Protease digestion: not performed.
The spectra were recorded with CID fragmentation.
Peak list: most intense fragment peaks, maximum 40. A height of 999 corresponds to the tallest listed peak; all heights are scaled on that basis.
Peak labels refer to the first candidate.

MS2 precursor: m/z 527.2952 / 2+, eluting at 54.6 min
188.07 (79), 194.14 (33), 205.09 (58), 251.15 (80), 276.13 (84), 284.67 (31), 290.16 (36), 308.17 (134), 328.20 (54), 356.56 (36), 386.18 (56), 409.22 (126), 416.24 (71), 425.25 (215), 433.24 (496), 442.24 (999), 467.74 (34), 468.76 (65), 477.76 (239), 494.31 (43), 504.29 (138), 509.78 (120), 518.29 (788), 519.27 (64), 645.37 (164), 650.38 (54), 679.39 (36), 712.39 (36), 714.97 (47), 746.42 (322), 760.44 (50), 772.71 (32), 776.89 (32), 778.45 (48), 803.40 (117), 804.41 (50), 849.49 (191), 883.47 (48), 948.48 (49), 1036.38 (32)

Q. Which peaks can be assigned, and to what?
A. 205.09 -> y(1) +W | 276.13 -> y(2) +A | 645.37 -> y(5) +IKQ | 746.42 -> y(6) +T | 883.47 -> y(7) +H | 442.24 -> y(7)^2+ | 477.76 -> y(8)^2+ +A | 308.17 -> b(3) +VAH | 409.22 -> b(4) +T | 778.45 -> b(7) +IKQ | 849.49 -> b(8) +A | 425.25 -> b(8)^2+ | 386.18 -> y(3)-H2O | 433.24 -> y(7)-H2O^2+ | 468.76 -> y(8)-H2O^2+ | 290.16 -> b(3)-H2O | 504.29 -> b(5)-H2O | 760.44 -> b(7)-H2O | 416.24 -> b(8)-H2O^2+ | 518.29 -> p-H2O^2+ | 328.20 -> int KQA

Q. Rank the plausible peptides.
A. VAHTIKQAW, near certain

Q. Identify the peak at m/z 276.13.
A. The signal at m/z 276.13 corresponds to y(2), namely the last 2 residues (AW), charge 1+.

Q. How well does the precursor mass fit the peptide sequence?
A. The theoretical m/z is 527.2956, which gives an error of -0.8 ppm.

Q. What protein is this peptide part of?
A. Major histocompatibility complex class I-related protein 1 (MR1, Q95460), residues 157 to 165.

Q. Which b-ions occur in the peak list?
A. b3, b4, b7 and b8.